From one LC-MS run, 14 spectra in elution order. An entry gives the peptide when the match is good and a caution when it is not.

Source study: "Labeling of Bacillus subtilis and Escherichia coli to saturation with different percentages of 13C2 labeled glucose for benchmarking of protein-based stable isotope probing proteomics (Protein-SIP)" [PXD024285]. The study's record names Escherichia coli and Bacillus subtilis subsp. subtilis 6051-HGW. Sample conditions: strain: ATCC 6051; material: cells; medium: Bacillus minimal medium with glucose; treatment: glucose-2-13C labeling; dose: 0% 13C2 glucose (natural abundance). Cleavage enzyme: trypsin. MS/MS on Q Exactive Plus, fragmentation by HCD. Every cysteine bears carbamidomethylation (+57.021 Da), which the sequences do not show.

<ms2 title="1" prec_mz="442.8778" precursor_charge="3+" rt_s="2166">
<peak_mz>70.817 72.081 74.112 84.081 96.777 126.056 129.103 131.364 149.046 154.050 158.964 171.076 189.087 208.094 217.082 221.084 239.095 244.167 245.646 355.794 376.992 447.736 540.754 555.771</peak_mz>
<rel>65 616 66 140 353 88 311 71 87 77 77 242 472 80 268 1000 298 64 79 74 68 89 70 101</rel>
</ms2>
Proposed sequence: SESEVKEAYER
Est. probability: 60%
Peak labels: 72.08 -> immonium V, 84.08 -> immonium K-NH3, 189.09 -> a2, 217.08 -> b2, 447.74 -> y7²⁺, 555.77 -> y9²⁺

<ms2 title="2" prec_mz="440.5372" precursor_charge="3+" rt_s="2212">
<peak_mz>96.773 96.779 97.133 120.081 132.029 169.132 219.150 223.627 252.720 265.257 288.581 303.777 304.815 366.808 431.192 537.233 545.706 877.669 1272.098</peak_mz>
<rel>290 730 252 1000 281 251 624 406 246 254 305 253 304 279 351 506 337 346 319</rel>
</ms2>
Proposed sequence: FVPDENGDDRR
Est. probability: 90%
Formula: C54H82N18O21; Calculated monoisotopic mass: 1318.5902 Da; Explained intensity: 39%; Backbone bonds with an ion: 3 of 10; From protein: Glutamate synthase [NADPH] large chain (gltA, P39812)
Peak labels: 120.08 -> immonium F, 219.15 -> a2, 223.63 -> y3²⁺, 431.19 -> y7²⁺, 537.23 -> y9²⁺

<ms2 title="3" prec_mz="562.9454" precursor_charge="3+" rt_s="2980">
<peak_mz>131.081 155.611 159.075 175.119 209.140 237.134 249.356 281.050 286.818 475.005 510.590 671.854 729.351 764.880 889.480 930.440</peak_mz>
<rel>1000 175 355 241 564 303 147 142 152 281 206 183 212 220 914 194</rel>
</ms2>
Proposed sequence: SAADANKVFQHVEDR
Est. probability: 90%
Formula: C71H111N23O25; Calculated monoisotopic mass: 1685.8121 Da; Explained intensity: 62%; Backbone bonds with an ion: 5 of 14; From protein: NADH dehydrogenase-like protein YjlD (yjlD, P80861)
Peak labels: 131.08 -> a2, 159.08 -> b2, 175.12 -> y1, 209.14 -> int HV-CO, 237.13 -> int HV, 671.85 -> y11²⁺, 729.35 -> y12²⁺, 764.88 -> y13²⁺, 930.44 -> y7

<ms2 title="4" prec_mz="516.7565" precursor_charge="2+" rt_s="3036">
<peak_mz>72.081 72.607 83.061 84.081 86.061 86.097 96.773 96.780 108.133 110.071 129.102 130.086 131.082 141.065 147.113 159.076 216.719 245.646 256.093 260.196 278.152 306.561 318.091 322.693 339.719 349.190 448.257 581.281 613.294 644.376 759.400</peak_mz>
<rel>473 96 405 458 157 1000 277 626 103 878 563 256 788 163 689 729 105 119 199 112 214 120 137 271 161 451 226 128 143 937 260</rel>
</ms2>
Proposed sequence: ASDDPVVAMK
Est. probability: 99%
Formula: C43H73N11O16S; Calculated monoisotopic mass: 1031.4957 Da; Explained intensity: 61%; Backbone bonds with an ion: 7 of 9; From protein: Flagellar hook-associated protein 3 (flgL, P96501)
Peak labels: 72.08 -> immonium V, 84.08 -> immonium K-NH3, 129.10 -> y1-H2O, 130.09 -> y1-NH3, 131.08 -> a2, 141.07 -> b2-H2O, 147.11 -> y1, 159.08 -> b2, 256.09 -> b3-H2O, 278.15 -> y2, 318.09 -> int SDD, 322.69 -> y6²⁺, 349.19 -> y3, 448.26 -> y4, 644.38 -> y6, 759.40 -> y7

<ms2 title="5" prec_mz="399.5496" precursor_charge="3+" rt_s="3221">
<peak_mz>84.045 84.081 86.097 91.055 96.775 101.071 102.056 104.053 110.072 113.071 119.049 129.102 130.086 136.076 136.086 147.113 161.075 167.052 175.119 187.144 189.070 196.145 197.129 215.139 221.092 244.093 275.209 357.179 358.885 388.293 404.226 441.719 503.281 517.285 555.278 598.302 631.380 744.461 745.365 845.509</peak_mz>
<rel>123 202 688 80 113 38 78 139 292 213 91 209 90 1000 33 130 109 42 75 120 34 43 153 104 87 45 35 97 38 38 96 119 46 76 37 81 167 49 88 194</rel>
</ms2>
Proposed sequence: YGMTINELKK
Est. probability: 99%
Formula: C53H89N13O16S; Calculated monoisotopic mass: 1195.6271 Da; Explained intensity: 72%; Backbone bonds with an ion: 8 of 9; From protein: Probable peptidoglycan endopeptidase LytE (lytE, P54421)
Peak labels: 84.05 -> immonium E-H2O, 84.08 -> immonium K-NH3, 86.10 -> immonium L/I, 102.06 -> immonium E, 104.05 -> immonium M, 129.10 -> y1-H2O, 130.09 -> y1-NH3, 136.08 -> immonium Y, 147.11 -> y1, 161.08 -> int GM-CO, 187.14 -> int TI-CO, 189.07 -> int GM, 197.13 -> int TI-H2O, 215.14 -> int TI, 221.09 -> b2, 244.09 -> int NE, 275.21 -> y2, 357.18 -> int INE, 388.29 -> y3, 517.29 -> y9²⁺, 631.38 -> y5, 744.46 -> y6, 845.51 -> y7

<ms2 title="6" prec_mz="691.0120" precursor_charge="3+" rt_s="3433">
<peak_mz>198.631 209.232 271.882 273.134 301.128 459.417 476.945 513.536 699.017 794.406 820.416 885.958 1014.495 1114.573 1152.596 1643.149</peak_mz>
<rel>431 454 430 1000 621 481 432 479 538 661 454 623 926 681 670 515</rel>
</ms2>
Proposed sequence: HYNIESITVGHTETAGVSR
Est. probability: 60%
Peak labels: 273.13 -> a2, 301.13 -> b2, 820.42 -> y8, 885.96 -> y17²⁺, 1014.50 -> y10, 1114.57 -> b10

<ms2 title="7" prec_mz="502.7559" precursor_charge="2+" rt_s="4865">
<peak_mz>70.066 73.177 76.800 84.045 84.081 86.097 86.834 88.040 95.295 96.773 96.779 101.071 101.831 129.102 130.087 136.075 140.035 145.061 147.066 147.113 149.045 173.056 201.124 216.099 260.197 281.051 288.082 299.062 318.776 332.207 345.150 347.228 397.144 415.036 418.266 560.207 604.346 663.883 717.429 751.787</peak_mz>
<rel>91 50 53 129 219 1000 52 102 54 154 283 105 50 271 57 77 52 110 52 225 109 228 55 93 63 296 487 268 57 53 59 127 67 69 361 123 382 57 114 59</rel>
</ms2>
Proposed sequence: DGDLWASIK
Est. probability: 99%
Formula: C45H69N11O15; Calculated monoisotopic mass: 1003.4975 Da; Explained intensity: 60%; Backbone bonds with an ion: 7 of 8; From protein: L-cystine-binding protein TcyA (tcyA, P42199)
Peak labels: 84.08 -> immonium K-NH3, 86.10 -> immonium L/I, 88.04 -> a1, 129.10 -> y1-H2O, 130.09 -> y1-NH3, 145.06 -> a2, 147.11 -> y1, 173.06 -> b2, 201.12 -> y4-NH3²⁺, 260.20 -> y2, 288.08 -> b3, 347.23 -> y3, 418.27 -> y4, 604.35 -> y5, 717.43 -> y6

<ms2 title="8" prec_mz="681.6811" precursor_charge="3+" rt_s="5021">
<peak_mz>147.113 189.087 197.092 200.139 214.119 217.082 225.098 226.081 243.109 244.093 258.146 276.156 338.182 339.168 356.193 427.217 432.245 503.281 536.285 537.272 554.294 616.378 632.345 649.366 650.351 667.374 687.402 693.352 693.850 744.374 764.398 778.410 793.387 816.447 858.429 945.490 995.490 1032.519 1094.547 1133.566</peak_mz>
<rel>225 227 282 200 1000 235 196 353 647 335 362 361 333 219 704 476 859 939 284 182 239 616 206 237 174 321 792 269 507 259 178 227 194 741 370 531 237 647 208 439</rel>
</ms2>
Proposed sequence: QNLPTIDQTSEEALAGVEK
Est. probability: 99%
Formula: C86H143N23O34; Calculated monoisotopic mass: 2042.0168 Da; Explained intensity: 71%; Backbone bonds with an ion: 13 of 18; From protein: Transketolase (tkt, P45694)
Peak labels: 147.11 -> y1, 189.09 -> int TS, 217.08 -> int SE, 225.10 -> b2-H2O, 226.08 -> b2-NH3, 243.11 -> b2, 244.09 -> int DQ, 258.15 -> y2-H2O, 276.16 -> y2, 338.18 -> b3-H2O, 339.17 -> b3-NH3, 356.19 -> b3, 427.22 -> int PTID, 432.25 -> y4, 503.28 -> y5, 536.29 -> b5-H2O, 537.27 -> b5-NH3, 554.29 -> b5, 649.37 -> b6-H2O, 650.35 -> b6-NH3, 667.37 -> b6, 687.40 -> y7, 764.40 -> b7-H2O, 816.45 -> y8, 945.49 -> y9, 1032.52 -> y10, 1133.57 -> y11

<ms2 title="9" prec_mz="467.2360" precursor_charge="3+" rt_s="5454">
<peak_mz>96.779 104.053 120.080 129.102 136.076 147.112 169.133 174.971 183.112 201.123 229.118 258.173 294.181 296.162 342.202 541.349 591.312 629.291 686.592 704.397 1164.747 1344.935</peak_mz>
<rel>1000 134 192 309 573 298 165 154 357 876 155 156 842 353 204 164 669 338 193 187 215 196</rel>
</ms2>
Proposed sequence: EVLMALNYGDFK
Est. probability: 90%
Formula: C64H98N14O19S; Calculated monoisotopic mass: 1398.6853 Da; Explained intensity: 51%; Backbone bonds with an ion: 5 of 11; From protein: Major biofilm matrix component (tasA, P54507)
Peak labels: 104.05 -> immonium M, 120.08 -> immonium F, 129.10 -> y1-H2O, 136.08 -> immonium Y, 147.11 -> y1, 201.12 -> a2, 229.12 -> b2, 294.18 -> y2, 342.20 -> b3, 629.29 -> y5

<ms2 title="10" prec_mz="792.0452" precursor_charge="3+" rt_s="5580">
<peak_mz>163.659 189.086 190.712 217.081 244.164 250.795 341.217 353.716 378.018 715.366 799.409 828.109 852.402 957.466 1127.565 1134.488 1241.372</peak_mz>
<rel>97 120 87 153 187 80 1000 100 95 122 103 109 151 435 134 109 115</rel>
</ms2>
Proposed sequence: SEMEELGMGGILAVNQGSTEPPK
Est. probability: 90%
Formula: C99H164N26O37S2; Calculated monoisotopic mass: 2373.1192 Da; Explained intensity: 71%; Backbone bonds with an ion: 7 of 22; From protein: Probable cytosol aminopeptidase (pepA, O32106)
Peak labels: 189.09 -> a2, 217.08 -> b2, 244.16 -> y2, 341.22 -> y3, 715.37 -> y7, 957.47 -> y9, 1127.57 -> y11, 1134.49 -> b11

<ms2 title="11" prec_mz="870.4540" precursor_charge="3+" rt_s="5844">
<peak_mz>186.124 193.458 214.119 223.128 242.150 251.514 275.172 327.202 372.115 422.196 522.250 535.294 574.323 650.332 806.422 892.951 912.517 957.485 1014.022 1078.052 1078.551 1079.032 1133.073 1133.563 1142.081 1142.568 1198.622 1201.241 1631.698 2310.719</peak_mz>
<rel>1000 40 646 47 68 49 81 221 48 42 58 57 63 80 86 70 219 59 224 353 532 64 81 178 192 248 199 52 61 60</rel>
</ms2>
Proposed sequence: NVIQGALEDAGSALKDDPLQEAVQK
Est. probability: 90%
Formula: C111H185N31O41; Calculated monoisotopic mass: 2608.3344 Da; Explained intensity: 86%; Backbone bonds with an ion: 10 of 24; From protein: Small, acid-soluble spore protein J (sspJ, Q7WY58)
Peak labels: 186.12 -> a2, 214.12 -> b2, 242.15 -> int IQ, 275.17 -> y2, 327.20 -> b3, 574.32 -> y5, 892.95 -> y17²⁺, 912.52 -> y8, 957.49 -> y18²⁺, 1014.02 -> y19²⁺, 1078.05 -> y21²⁺, 1078.55 -> y21²⁺ isotope, 1133.07 -> y22-H2O²⁺, 1133.56 -> y22-NH3²⁺, 1142.08 -> y22²⁺, 1142.57 -> y10, 1198.62 -> y23²⁺

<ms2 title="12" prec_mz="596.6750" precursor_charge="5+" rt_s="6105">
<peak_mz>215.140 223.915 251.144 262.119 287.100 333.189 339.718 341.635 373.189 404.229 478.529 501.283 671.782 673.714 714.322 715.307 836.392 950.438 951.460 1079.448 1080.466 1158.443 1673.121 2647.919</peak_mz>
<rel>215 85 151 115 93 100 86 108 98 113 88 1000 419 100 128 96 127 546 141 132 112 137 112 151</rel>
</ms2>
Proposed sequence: IAGENPDYHTEDLFNAIENGDYPAWK
Est. probability: 60%
Peak labels: 251.14 -> y4²⁺, 262.12 -> int FN, 287.10 -> int NGD, 333.19 -> y2, 404.23 -> y3, 501.28 -> y4, 671.78 -> b12²⁺, 836.39 -> y7, 950.44 -> y8, 1080.47 -> b10-H2O

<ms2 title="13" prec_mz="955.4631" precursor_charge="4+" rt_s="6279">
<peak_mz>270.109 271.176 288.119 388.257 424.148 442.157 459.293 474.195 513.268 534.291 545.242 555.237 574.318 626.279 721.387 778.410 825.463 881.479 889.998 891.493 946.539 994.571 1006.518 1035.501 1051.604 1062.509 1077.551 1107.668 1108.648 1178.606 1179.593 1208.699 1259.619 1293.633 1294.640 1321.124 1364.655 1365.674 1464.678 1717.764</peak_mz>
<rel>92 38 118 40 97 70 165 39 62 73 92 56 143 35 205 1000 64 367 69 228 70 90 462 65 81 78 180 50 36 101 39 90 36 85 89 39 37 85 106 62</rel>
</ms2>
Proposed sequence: EADGSIAALHSVNDLDVTKFADNAADTADIGFDAQLK
Est. probability: 90%
Formula: C164H256N44O61; Calculated monoisotopic mass: 3817.8283 Da; Explained intensity: 65%; Backbone bonds with an ion: 12 of 36; From protein: Flagellin (hag, P02968)
Peak labels: 288.12 -> a3, 388.26 -> y3, 442.16 -> b5-H2O, 459.29 -> y4, 555.24 -> b6-H2O, 574.32 -> y5, 626.28 -> b7-H2O, 721.39 -> y6, 778.41 -> y7, 891.49 -> y8, 1006.52 -> y9, 1035.50 -> y29³⁺, 1077.55 -> y10, 1178.61 -> y11, 1293.63 -> y12, 1294.64 -> y12 isotope, 1321.12 -> b26²⁺, 1364.66 -> y13, 1464.68 -> b29²⁺

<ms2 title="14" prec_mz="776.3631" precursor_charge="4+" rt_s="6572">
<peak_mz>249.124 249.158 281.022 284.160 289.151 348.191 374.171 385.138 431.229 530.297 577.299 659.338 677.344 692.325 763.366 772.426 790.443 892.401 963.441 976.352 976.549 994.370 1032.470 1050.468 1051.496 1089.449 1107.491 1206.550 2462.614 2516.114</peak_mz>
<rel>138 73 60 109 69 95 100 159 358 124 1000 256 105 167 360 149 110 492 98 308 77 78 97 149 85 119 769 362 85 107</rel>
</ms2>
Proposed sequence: TVTFVELPDGDEESYTIVGSAEADPFEGK
Est. probability: 90%
Formula: C137H204N30O52; Calculated monoisotopic mass: 3101.4241 Da; Explained intensity: 82%; Backbone bonds with an ion: 10 of 28; From protein: Transcription elongation factor GreA (greA, P80240)
Peak labels: 249.12 -> int TF, 284.16 -> b3-H2O, 289.15 -> y5²⁺, 348.19 -> int VTF, 374.17 -> int PFE, 431.23 -> b4-H2O, 530.30 -> b5-H2O, 577.30 -> y5, 659.34 -> b6-H2O, 677.34 -> b6, 692.33 -> y6, 763.37 -> y7, 772.43 -> b7-H2O, 790.44 -> b7, 892.40 -> y8, 963.44 -> y9, 1032.47 -> y10-H2O, 1050.47 -> y10, 1107.49 -> y11, 1206.55 -> y12